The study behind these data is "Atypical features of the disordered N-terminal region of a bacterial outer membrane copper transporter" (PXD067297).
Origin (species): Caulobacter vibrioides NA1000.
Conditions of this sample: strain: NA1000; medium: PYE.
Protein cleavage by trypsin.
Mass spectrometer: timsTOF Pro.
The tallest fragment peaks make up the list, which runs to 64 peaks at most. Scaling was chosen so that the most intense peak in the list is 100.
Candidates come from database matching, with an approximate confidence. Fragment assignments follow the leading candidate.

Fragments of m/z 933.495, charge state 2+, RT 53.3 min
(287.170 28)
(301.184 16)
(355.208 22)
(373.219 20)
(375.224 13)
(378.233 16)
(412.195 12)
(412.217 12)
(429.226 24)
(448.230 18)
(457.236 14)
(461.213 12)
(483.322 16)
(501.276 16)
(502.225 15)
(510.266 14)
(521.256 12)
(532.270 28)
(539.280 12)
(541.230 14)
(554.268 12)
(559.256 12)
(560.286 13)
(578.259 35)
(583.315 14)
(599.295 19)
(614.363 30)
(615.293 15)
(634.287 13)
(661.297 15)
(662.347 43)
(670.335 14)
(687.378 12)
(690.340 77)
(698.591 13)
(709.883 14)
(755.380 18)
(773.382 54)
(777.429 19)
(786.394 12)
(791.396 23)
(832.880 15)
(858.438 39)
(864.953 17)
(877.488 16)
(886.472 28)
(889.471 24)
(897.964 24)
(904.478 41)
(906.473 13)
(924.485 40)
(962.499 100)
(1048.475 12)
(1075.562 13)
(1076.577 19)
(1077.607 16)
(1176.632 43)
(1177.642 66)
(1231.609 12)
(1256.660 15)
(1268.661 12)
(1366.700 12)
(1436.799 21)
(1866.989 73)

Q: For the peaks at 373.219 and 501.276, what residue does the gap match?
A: That is a gap of 128.057, so it matches glutamine (Q) (residue mass 128.059).

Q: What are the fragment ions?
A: 373.22 y3 +PTR, 501.28 y4 +Q, 614.36 y5 +L, 777.43 y6 +Y, 962.50 y8 +GQ, 1176.63 y10 +TI, 1436.80 y12 +FI, 690.34 b7, 791.40 b8 +T, 904.48 b9 +I, 355.21 y3-H2O, 709.88 y12-H2O++, 559.26 b6-H2O, 773.38 b8-H2O, 886.47 b9-H2O, 662.35 a7, 924.49 precursor-H2O++

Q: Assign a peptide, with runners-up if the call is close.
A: SAGVDFITIGQYLQPTR
Assignment confidence: confident, 99%
Lower-ranked matches: none close